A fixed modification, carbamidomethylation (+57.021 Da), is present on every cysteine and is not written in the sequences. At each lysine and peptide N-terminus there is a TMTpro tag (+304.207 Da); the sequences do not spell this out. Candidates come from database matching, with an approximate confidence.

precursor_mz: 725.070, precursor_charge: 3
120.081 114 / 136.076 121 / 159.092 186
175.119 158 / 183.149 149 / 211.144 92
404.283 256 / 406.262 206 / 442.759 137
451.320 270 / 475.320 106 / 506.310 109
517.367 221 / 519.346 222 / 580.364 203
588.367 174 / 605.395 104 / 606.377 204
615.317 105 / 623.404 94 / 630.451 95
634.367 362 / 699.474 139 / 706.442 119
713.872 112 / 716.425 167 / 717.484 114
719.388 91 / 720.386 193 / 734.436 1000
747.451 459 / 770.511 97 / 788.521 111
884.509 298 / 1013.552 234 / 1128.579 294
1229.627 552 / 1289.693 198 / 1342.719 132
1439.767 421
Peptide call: TLSQPLTDEHLQALFR
Posterior probability: 0.99
Mods: only the fixed ones
Theoretical neutral mass: 2172.1864 Da
Bonds covered: 13 of 15
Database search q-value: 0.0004
Source protein: EPM2A-interacting protein 1 (Epm2aip1, Q8VEH5)
Protein positions: 571-586
Species: Mus musculus
Precursor neutral mass: 2172.188 Da
Termini: one end was not made by the enzyme
Order not fixed by the main ion series: A13-F15
Peak annotations:
120.081 114 [immonium F] / 136.076 121 [n/a] / 159.092 186 [n/a]
175.119 158 [y1] / 183.149 149 [int. PL-CO] / 211.144 92 [int. PL]
404.283 256 [n/a] / 406.262 206 [b1] / 442.759 137 [y7++]
451.320 270 [n/a] / 475.320 106 [n/a] / 506.310 109 [y4]
517.367 221 [n/a] / 519.346 222 [b2] / 580.364 203 [n/a]
588.367 174 [b3-H2O] / 605.395 104 [n/a] / 606.377 204 [b3]
615.317 105 [y10++] / 623.404 94 [n/a] / 630.451 95 [n/a]
634.367 362 [y5] / 699.474 139 [n/a] / 706.442 119 [a4]
713.872 112 [b10++] / 716.425 167 [b4-H2O] / 717.484 114 [n/a]
719.388 91 [p-NH3+++] / 720.386 193 [y12++] / 734.436 1000 [b4]
747.451 459 [y6] / 770.511 97 [n/a] / 788.521 111 [n/a]
884.509 298 [y7] / 1013.552 234 [y8] / 1128.579 294 [y9]
1229.627 552 [y10] / 1289.693 198 [b9] / 1342.719 132 [y11]
1439.767 421 [y12]

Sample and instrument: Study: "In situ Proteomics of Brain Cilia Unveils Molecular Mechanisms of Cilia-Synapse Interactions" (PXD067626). The sample material stems from Mus musculus. Protease: trypsin. Acquired with HCD fragmentation.